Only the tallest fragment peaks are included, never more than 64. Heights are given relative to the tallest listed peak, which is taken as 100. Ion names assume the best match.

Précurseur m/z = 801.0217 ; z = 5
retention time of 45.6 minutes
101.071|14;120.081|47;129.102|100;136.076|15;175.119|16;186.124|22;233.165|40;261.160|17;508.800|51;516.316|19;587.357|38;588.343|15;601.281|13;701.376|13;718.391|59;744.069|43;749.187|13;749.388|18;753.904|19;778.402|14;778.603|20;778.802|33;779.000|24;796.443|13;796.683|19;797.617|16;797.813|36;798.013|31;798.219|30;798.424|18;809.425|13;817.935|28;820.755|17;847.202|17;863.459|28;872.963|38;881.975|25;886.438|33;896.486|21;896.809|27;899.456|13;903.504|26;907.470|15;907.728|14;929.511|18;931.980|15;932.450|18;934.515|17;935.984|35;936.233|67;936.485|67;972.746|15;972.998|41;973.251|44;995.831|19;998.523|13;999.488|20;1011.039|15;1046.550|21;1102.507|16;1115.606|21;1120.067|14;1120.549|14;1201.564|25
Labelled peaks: 175.119 (y1 +R), 516.316 (y4 +VIE), 587.357 (y5 +A), 718.391 (y6 +M), 903.504 (y8 +GK), 508.800 (y9^2 +L), 753.904 (y13^2), 817.935 (y14^2 +Q), 881.975 (y15^2 +K), 1115.606 (y19^2), 744.069 (y19^3), 820.755 (y21^3 +DD), 863.459 (y22^3 +K), 896.486 (y23^3 +V), 778.402 (y33^5), 261.160 (b2 +IF), 1102.507 (b9), 1201.564 (b10 +V), 601.281 (b10^2), 886.438 (b15^2), 999.488 (b17^2 +PE), 1120.067 (b19^2 +LQ), 995.831 (b25^3), 701.376 (y6-NH3), 809.425 (y14-NH3^2), 872.963 (y15-H2O^2), 233.165 (a2), 797.617 (prec-NH3^5), 186.124 (internal GK), 101.071 (imm Q), 120.081 (imm F), 778.603 (y33^5+i), 778.802 (y33^5+2i), 779.000 (y33^5+3i), 797.813 (prec-NH3^5+i), 798.013 (prec-NH3^5+2i), 798.219 (prec-NH3^5+3i)
Candidate sequences:
1) IFDNQHEFAVLVKDDPELQKQFVEDLGKMAVIER, 0.90
Elemental formula: C180H282N46O55S
Calculated monoisotopic mass: 4000.0404 Da
Error: +7.9 ppm
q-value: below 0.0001
Source protein: Tetratricopeptide repeat protein (Amuc_0965, B2UQR2)
Species: Akkermansia muciniphila
Neutral mass: 4000.072 Da

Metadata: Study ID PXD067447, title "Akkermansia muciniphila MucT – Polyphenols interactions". Organism of origin: Akkermansia muciniphila ATCC BAA-835. Sample details: strain: MucT (ATCC BAA-835); material: cells; medium: basal medium; treatment: vehicle control; time: 12 h. Proteins were proteolysed with trypsin. Fragmentation was carried out by HCD, with Orbitrap Exploris 480 as the instrument.